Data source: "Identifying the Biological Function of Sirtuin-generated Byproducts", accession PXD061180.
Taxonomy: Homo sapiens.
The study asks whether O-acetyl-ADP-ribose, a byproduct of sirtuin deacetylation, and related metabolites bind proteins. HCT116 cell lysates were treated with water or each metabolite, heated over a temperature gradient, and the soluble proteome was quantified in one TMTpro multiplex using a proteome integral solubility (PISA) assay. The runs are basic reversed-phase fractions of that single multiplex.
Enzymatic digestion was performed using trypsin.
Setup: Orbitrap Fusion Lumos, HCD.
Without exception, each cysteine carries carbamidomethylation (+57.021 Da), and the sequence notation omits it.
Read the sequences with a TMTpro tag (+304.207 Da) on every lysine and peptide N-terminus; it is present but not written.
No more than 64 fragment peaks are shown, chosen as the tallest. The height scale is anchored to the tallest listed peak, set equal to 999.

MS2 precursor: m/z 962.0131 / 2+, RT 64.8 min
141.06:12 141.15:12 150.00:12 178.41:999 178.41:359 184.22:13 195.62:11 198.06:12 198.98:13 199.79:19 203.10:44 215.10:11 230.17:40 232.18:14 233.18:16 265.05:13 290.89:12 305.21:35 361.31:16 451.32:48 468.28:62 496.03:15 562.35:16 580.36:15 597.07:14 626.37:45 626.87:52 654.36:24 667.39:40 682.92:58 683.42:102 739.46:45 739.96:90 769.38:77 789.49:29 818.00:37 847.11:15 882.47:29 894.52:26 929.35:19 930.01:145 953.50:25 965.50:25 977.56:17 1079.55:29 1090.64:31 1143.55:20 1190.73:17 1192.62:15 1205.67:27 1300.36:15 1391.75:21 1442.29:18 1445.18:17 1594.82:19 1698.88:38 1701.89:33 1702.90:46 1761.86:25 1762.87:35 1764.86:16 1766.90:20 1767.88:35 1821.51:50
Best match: YWDLM(ox)NLSEK
ID confidence: 90%
PTMs: oxidation on M5; Precursor mass error: +0.6 ppm; Backbone bonds with an ion: 9 of 9; Protein: GTP-binding protein 4 (GTPBP4, Q9BZE4); Protein positions: 416-425; Taxon: Homo sapiens; Measured neutral mass: 1922.012 Da; Order not shown by the fragments: none
Peaks accounted for:
* 930.01 = p-CH4SO^2
* 769.38 = b(3)
* 468.28 = b(1)
* 451.32 = y(1)
* 667.39 = y(3)
* 305.21 = intact tag
* 1090.64 = y(7)-CH4SO
* 882.47 = b(4)
* 1079.55 = b(6)-CH4SO
* 1205.67 = y(8)-CH4SO
* 894.52 = y(5)
* 953.50 = p-NH3^2
* 965.50 = b(5)-CH4SO
* 654.36 = b(2)
* 1391.75 = y(9)-CH4SO
* 1143.55 = b(6)
* 977.56 = y(6)-CH4SO
* 562.35 = y(2)-H2O
* 1192.62 = b(7)-CH4SO
* 580.36 = y(2)